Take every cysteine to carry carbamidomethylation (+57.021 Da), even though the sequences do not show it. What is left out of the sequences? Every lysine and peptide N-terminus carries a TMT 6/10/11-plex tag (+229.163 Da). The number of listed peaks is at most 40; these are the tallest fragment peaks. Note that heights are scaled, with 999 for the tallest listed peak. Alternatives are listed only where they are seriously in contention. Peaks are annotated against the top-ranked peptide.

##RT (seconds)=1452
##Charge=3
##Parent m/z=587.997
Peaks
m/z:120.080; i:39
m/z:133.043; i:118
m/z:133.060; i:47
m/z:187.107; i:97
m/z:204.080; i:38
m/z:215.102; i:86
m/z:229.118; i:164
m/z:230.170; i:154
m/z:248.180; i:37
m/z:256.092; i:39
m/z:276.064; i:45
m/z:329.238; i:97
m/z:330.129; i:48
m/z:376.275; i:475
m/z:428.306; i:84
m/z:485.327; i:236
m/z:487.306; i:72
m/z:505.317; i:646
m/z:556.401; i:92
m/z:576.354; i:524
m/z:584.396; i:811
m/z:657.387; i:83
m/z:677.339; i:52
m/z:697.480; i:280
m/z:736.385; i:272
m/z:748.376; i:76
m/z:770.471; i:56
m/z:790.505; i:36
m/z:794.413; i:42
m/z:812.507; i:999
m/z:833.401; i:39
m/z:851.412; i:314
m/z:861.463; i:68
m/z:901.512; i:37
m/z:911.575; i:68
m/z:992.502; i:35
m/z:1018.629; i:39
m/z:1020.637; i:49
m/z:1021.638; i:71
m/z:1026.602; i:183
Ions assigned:
376.275: y1 +K
505.317: y2 +E
576.354: y3 +A
736.385: y4 +C
851.412: y5 +D
329.238: b1 +V
428.306: b2 +V
485.327: b3 +G
584.396: b4 +V
697.480: b5 +I
812.507: b6 +D
911.575: b7 +V
1026.602: b8 +D
487.306: y2-H2O
833.401: y5-H2O
556.401: a4
187.107: internal DV-CO
215.102: internal DV
229.118: internal ID
276.064: internal DC
330.129: internal DVD
133.043: C(cam) immonium
230.170: whole tag
Best candidate: VVGVIDVDCAEK
Certainty: firm
Close rivals: none close
Modified residues: only the fixed ones
Calculated mass: 1760.9748 Da
Cleavages seen: 11 of 11
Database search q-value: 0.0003
Protein match: GAF domain-containing protein (CTHT_0052430, G0SDN7)
Protein's organism: Chaetomium thermophilum
Residues the ladder does not order: none

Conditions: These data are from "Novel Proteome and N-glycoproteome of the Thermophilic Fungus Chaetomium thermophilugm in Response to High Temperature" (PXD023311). The sample derives from Thermochaetoides thermophila. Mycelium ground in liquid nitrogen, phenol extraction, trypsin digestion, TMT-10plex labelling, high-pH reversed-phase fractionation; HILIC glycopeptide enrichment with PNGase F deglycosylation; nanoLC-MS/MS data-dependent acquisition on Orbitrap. Recorded for this sample: strain: CGMCC 3.17990; material: mycelium; medium: CCM medium; time: 3 days growth; temperature: 30, 50 and 55 °C mixed in one TMT set; fraction: 11. Digestion: trypsin. Recorded with HCD fragmentation (instrument: Q Exactive Plus).